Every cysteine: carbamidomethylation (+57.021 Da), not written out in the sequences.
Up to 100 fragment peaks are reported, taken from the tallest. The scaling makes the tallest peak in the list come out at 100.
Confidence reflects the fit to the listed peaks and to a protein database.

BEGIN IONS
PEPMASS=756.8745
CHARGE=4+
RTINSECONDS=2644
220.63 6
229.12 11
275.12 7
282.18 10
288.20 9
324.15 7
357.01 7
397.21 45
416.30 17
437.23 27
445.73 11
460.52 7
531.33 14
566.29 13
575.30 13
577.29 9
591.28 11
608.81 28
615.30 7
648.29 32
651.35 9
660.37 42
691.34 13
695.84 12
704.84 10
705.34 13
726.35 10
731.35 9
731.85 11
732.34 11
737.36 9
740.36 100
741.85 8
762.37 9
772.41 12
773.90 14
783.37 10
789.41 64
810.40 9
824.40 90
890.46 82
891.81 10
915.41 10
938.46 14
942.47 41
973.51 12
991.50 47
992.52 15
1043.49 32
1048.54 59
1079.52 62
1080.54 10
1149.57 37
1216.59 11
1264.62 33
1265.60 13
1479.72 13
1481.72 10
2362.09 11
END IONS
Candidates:
#1 KKDNGEFSHHDLAPALDTGTTEEDRLK	high, 99%
Mods: none; Molecular formula: C128H202N38O47; Calculated monoisotopic mass: 3023.4585 Da; Precursor error: +3.4 ppm; Matched intensity: 70%; Cleavages seen: 14 of 26; Protein match: Nuclear pore complex protein Nup107 (NUP107, P57740); Protein positions: 645-671; Taxon: Homo sapiens; Observed mass: 3023.469 Da
Labelled peaks:
b13^2+: 740.36
b15^2+: 824.40
y7: 890.46
y6: 789.41
y9: 1048.54
y8: 991.50
internal DLAP: 397.21
y5: 660.37
y10: 1149.57
y11: 1264.62
b11^2+: 648.29
b9: 1043.49
y7-NH3^2+: 437.23
y3: 416.30
b17^2+: 938.46
y4: 531.33
b12^2+ 13C: 705.34
y10-H2O^2+: 566.29
y10^2+: 575.30
b13: 1479.72
b12-H2O^2+: 695.84
y8-H2O: 973.51
b13-NH3^2+ 13C: 732.34
y7^2+: 445.73
internal DL: 229.12
b13-NH3^2+: 731.85
internal LAP: 282.18
b12^2+: 704.84
b13-H2O^2+: 731.35
internal HH: 275.12

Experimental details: The origin of the sample is Homo sapiens. Recorded for this sample: material: cultured colon cancer cells; method: Q Exactive LC-MS/MS. The protein sample was treated with trypsin for digestion. Acquired with HCD fragmentation.